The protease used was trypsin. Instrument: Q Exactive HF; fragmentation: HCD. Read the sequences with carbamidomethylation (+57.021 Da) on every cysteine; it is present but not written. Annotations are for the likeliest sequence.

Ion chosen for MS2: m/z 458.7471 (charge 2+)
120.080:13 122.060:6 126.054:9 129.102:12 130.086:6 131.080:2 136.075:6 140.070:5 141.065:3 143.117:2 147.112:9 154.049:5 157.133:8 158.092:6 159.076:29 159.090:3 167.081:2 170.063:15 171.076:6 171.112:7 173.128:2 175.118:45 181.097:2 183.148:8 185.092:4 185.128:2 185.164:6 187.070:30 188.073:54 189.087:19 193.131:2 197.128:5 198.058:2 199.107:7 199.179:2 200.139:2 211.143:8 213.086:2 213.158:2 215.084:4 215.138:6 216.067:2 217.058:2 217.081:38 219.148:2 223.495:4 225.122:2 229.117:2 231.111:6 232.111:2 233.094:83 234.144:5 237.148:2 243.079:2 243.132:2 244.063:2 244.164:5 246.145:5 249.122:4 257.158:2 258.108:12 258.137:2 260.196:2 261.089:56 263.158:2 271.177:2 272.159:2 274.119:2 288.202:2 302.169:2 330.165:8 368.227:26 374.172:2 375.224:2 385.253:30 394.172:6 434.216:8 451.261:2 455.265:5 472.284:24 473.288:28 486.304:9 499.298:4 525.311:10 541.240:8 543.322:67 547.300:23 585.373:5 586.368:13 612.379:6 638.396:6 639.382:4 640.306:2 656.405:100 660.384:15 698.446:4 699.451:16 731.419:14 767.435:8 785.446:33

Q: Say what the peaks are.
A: 175.118 y(1)+ +R, 288.202 y(2)+ +L, 385.253 y(3)+ +P, 486.304 y(4)+ +T, 543.322 y(5)+ +G, 656.405 y(6)+ +L, 785.446 y(7)+ +E, 261.089 b(2)+ +ME, 374.172 b(3)+ +L, 158.092 y(1)-NH3+, 271.177 y(2)-NH3+, 368.227 y(3)-NH3+, 525.311 y(5)-H2O+, 263.158 y(5)-H2O++, 638.396 y(6)-H2O+, 639.382 y(6)-NH3+, 767.435 y(7)-H2O+, 243.079 b(2)-H2O+, 233.094 a(2)+, 131.080 int GT-CO, 141.065 int GT-H2O, 143.117 int LG-CO, 159.076 int GT, 171.112 int LG, 181.097 int TP-H2O, 183.148 int PL-CO, 199.107 int TP, 211.143 int PL, 215.138 int EL-CO, 225.122 int EL-H2O, 243.132 int EL, 272.159 int LGT

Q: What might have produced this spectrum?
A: MELGTPLR (confidence 0.99)